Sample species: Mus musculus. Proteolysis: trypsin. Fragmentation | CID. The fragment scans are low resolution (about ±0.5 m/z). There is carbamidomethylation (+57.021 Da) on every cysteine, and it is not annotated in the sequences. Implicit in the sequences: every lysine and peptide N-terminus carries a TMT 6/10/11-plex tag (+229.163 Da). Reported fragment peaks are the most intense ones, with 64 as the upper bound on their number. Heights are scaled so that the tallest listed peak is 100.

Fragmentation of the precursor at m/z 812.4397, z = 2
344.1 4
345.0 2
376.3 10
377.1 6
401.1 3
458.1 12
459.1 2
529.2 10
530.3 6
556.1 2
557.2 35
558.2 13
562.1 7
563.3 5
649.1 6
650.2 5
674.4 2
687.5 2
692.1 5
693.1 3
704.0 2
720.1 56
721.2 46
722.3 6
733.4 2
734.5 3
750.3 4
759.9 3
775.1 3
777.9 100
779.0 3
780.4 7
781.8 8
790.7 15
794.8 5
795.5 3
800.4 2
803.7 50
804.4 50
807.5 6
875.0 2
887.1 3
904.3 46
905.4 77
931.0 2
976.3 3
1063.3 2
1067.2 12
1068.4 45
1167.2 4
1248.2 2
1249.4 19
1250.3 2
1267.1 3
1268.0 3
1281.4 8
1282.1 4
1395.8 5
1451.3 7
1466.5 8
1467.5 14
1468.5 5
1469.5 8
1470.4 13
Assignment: NGGVYPGTSGEK (confidence 99%)
Precursor mass error: -1.3 ppm
Intensity explained: 40%
Residues whose order the peaks leave open: P6-G7, G10-E11
Assigned peaks: 344.1 b1; 376.3 y1; 401.1 b2; 458.1 b3; 459.1 b3 13C; 529.2 a4; 557.2 b4; 558.2 b4 13C; 562.1 y3; 649.1 y4; 692.1 a5; 720.1 b5; 750.3 y5; 803.7 p-18^2; 804.4 p-17^2; 904.3 y7; 1067.2 y8